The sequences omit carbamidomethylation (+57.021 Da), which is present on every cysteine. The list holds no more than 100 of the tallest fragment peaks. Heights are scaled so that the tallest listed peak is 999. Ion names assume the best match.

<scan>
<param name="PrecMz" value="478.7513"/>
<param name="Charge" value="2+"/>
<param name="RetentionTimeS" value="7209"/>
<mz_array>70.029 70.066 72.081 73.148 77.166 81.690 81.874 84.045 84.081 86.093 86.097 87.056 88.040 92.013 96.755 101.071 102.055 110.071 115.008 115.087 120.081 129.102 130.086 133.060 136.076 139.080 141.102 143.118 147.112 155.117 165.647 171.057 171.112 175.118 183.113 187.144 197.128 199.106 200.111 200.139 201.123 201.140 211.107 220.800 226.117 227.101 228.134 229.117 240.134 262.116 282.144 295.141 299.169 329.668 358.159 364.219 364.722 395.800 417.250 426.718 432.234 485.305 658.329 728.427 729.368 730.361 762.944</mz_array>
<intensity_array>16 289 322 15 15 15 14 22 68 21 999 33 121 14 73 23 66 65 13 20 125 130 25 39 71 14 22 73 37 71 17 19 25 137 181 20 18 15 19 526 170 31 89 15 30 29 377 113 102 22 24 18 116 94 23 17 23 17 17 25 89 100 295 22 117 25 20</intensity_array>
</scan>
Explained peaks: immonium P 70.07 | immonium E-H2O 84.05 | immonium L/I 86.10 | a1 87.06 | immonium E 102.06 | y1 175.12 | internal PE-CO 199.11 | a2 200.14 | b2-NH3 211.11 | internal PE 227.10 | b2 228.13 | b3-NH3 282.14 | b3 299.17 | y5++ 329.67 | y3 432.23 | y5 658.33 | y6 729.37
Shortlist:
- NLAPEWAR (confidence 85%)
Mods: none
Molecular formula: C43H65N13O12
Monoisotopic mass: 955.4876 Da
Precursor error: +0.5 ppm
Matched intensity: 57%
Backbone bonds with an ion: 4 of 7
Measured neutral mass: 955.488 Da
Residues the ladder does not order: N1-L2, P4-E5, W6-A7

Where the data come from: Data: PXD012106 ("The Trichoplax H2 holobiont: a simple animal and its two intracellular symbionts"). The sample was sourced from Trichoplax sp. H2. Experimental condition: material: whole animals. Protease: trypsin. MS/MS on Q Exactive, fragmentation by HCD.